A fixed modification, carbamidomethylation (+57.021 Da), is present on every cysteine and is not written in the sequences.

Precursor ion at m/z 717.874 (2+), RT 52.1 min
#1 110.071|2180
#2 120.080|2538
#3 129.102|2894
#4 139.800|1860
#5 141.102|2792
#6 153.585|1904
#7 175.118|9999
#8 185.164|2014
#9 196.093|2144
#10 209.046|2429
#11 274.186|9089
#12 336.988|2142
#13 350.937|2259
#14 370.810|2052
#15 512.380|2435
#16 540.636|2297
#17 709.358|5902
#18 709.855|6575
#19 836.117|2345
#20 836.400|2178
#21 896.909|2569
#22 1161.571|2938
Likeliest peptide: RAGEFGFAPVEVR - fairly high
PTMs: none | Theoretical neutral mass: 1433.7415 Da | Explained intensity: 53% | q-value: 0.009 | Protein match: Dihydrolipoyl dehydrogenase (lpd, A0A0K2GJQ9) | Precursor neutral mass: 1433.733 Da
Peak annotations:
#1 110.071|2180 none
#2 120.080|2538 immonium F
#3 129.102|2894 none
#4 139.800|1860 none
#5 141.102|2792 none
#6 153.585|1904 none
#7 175.118|9999 y1
#8 185.164|2014 none
#9 196.093|2144 none
#10 209.046|2429 none
#11 274.186|9089 y2
#12 336.988|2142 none
#13 350.937|2259 none
#14 370.810|2052 none
#15 512.380|2435 none
#16 540.636|2297 none
#17 709.358|5902 precursor-NH3++
#18 709.855|6575 precursor-NH3++ isotope
#19 836.117|2345 none
#20 836.400|2178 b8
#21 896.909|2569 none
#22 1161.571|2938 b11

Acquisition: The analysed material came from Nitrospira moscoviensis. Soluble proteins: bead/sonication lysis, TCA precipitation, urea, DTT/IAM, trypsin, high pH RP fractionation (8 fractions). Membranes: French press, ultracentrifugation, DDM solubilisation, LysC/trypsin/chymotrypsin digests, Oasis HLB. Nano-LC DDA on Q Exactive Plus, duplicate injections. Sample details: run type: fraction series; strain: M-1; genome: NZ_CP011801.1; material: cells; medium: NOB mineral salts medium with nitrite; setting: membrane bioreactor, steady state; extract: soluble protein fraction, high pH reversed-phase fractionated; fraction: high pH fraction 5. The protease used was trypsin.